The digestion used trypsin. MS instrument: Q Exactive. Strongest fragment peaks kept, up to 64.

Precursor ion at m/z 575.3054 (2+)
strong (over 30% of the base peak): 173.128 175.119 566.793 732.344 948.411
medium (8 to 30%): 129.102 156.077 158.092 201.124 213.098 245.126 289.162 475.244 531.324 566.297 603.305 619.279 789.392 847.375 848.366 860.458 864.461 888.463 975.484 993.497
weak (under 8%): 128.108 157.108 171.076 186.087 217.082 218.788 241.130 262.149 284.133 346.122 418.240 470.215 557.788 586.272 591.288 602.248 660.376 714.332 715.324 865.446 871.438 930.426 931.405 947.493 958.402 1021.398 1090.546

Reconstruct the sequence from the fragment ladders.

Taking the precursor at m/z 575.3054 with its charge of 2+, we get a neutral mass of 1148.596 Da.

Reading from the C-terminal end, the y series starts at water plus a proton (19.018):
y1 175.119: +156.101 = R
y2 262.149: +87.030 = S
y ion 418.240: +156.091 = possibly R, or G + V (order not shown)
y ion 531.324: +113.084 = L/I
y ion 660.376: +129.052 = E
y ion 864.461: +204.085 = possibly F + G (order not shown)
y ion 993.497: +129.036 = E
Whole peptide (MH+) minus the last y ion: 156.11 = R

b series, reading in from the N-terminus, initial value a proton (1.007):
b ion 619.279: +618.272 = a gap of unknown composition
b ion 789.392: +170.113 = possibly A + V, or G + L/I (order not shown)
b ion 888.463: +99.071 = V
b ion 975.484: +87.021 = S
Gap from the last b ion to MH+ - H2O: 156.11 = R

Across the two ladders, b 789.392 to the complement of y 418.240: 57.02 = G

These singly charged ions give only part of the sequence: RE[204.085]ELGVSR. Read L as L or I.

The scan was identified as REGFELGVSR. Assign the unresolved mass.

Gap 204.085 -> GF (204.090)
Peptide mass: 1148.594 Da (calculated).

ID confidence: very high, 99%
Peak identities: 175.119 is y1, 262.149 is y2, 418.240 is y4, 531.324 is y5, 660.376 is y6, 864.461 is y8, 993.497 is y9, 619.279 is b5, 789.392 is b7, 888.463 is b8, 975.484 is b9, 157.108 is y1-H2O, 158.092 is y1-NH3, 245.126 is y2-NH3, 602.248 is b5-NH3, 871.438 is b8-NH3, 591.288 is a5, 860.458 is a8, 947.493 is a9, 566.297 is p-H2O++, 566.793 is p-NH3++